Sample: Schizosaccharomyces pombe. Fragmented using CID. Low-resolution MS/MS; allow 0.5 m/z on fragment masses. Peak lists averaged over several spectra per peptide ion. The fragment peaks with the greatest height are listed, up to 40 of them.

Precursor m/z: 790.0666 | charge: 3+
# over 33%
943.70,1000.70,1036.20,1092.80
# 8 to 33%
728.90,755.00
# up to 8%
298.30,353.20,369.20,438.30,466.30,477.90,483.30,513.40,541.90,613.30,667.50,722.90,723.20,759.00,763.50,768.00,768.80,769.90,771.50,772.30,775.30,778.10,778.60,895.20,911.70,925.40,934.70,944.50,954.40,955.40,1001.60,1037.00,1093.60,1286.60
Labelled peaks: y5 = 613.30, y8 +PED = 954.40, y8²⁺ = 477.90, y9²⁺ +K = 541.90, y15²⁺ = 895.20, y16²⁺ +P = 943.70, y17²⁺ +N = 1000.70, y18²⁺ +A = 1036.20, y19²⁺ +L = 1092.80, y19³⁺ = 728.90, b4 = 369.20, b5 +N = 483.30, y8 M+1 = 955.40
Putative IDs:
1. AILANPSTYEILKPEDFGM[Oxidation]SR (confidence 0.99)
PTMs: oxidation on M19; Molecular formula: C105H166N26O34S; Calculated monoisotopic mass: 2367.1780 Da; Matched intensity: 78%; Backbone bonds with an ion: 8 of 20; From protein: Homocitrate synthase, mitochondrial (lys4, Q9Y823); Location: 324-344; Stretches of unproven order: A1-I2, S7-L12, P14-D16, F17-R21